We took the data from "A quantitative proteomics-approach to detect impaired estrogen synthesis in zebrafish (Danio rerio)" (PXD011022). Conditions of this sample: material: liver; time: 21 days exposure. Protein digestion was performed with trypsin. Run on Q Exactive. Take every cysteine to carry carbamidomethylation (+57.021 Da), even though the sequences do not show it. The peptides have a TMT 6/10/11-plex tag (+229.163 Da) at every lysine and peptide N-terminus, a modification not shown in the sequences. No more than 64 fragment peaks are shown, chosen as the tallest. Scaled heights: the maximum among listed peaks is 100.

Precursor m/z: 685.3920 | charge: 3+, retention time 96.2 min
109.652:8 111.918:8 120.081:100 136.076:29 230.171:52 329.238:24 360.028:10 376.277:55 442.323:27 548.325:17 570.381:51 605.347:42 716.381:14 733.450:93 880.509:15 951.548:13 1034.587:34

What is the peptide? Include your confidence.
VIQYFATVAVQGGDK [99%]

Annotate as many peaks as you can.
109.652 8 ?
111.918 8 ?
120.081 100 immonium F
136.076 29 immonium Y
230.171 52 tag ion
329.238 24 b1
360.028 10 ?
376.277 55 y1
442.323 27 b2
548.325 17 y3
570.381 51 b3
605.347 42 y4
716.381 14 y5-NH3
733.450 93 b4
880.509 15 b5
951.548 13 b6
1034.587 34 b7-H2O

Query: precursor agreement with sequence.
Taking 685.3944 as the calculated m/z, the error equals -3.5 ppm.